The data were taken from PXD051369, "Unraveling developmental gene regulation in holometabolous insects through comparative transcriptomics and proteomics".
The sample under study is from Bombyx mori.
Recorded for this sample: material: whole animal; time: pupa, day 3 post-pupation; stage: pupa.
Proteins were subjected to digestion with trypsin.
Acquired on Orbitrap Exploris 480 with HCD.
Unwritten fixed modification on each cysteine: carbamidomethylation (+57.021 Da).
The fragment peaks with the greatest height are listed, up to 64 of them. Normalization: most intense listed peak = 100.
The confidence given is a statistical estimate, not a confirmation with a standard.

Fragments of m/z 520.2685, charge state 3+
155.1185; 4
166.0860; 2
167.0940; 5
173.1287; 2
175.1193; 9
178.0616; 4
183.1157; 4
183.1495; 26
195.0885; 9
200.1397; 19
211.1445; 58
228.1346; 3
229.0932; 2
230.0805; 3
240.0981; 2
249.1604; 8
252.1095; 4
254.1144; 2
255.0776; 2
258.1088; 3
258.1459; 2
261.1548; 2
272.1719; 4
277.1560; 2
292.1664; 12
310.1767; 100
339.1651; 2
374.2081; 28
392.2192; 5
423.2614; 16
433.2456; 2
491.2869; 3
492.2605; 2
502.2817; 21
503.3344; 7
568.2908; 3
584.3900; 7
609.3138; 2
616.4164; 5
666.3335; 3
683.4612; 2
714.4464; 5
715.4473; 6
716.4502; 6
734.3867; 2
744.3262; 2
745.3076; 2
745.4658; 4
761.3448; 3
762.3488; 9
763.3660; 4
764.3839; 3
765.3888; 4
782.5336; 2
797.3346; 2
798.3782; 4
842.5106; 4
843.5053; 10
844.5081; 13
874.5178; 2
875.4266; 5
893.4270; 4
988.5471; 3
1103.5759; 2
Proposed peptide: NINNDNEEISLRK - 0.90
Monoisotopic mass: 1557.7747 Da | Mass error: +5.7 ppm | Bond coverage: 7 of 12 | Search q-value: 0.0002 | Order not shown by the fragments: N1-I2, N6-E7, S10-K13
Matched peaks:
* 200.1397 = a2+
* 228.1346 = b2+
* 503.3344 = y4+
* 609.3138 = y10++
* 616.4164 = y5+
* 666.3335 = y11++
* 745.4658 = y6+
* 988.5471 = y8+
* 1103.5759 = y9+